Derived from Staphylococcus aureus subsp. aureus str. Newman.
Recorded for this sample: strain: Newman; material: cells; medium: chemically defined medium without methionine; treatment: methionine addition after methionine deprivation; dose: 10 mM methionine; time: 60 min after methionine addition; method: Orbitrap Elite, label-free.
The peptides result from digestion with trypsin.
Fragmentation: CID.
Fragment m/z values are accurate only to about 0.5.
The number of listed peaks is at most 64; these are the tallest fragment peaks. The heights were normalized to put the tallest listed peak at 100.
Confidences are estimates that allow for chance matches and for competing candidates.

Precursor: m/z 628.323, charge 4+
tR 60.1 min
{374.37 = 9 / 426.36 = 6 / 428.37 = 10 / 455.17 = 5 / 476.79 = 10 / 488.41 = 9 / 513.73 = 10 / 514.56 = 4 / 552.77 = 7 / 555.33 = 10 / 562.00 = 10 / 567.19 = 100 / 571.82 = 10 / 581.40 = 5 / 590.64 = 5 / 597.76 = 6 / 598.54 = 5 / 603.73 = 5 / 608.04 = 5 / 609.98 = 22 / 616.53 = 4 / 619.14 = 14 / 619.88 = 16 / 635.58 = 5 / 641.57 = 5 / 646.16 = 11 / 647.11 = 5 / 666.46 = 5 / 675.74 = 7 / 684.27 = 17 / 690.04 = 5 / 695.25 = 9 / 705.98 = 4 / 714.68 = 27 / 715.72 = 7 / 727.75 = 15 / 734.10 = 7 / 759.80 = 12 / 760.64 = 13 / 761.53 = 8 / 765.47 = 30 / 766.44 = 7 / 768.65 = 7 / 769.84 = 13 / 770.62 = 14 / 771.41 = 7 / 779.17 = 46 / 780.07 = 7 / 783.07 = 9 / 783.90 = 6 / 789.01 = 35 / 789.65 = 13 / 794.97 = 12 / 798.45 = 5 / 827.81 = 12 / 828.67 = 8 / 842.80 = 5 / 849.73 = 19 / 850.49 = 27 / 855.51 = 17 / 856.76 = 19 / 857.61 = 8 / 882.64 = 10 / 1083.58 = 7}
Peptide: [Carbamidomethyl]-RLVEENGVEHEGELDRYPLAK, probability 0.70; alternatively something else, probability 0.30
Ion assignments: {"374.37": "y6(2+)", "426.36": "b3", "428.37": "y4", "476.79": "y12(3+)", "488.41": "y8(2+)", "555.33": "b4", "571.82": "y15(3+)", "581.40": "y10(2+)", "609.98": "y16(3+)", "646.16": "y11(2+)", "684.27": "b5", "714.68": "y12(2+)", "727.75": "b18(3+)", "768.65": "b13(2+)", "779.17": "y13(2+)", "789.01": "b20(3+)", "798.45": "b6", "855.51": "b7", "882.64": "b15(2+)", "1083.58": "b9"}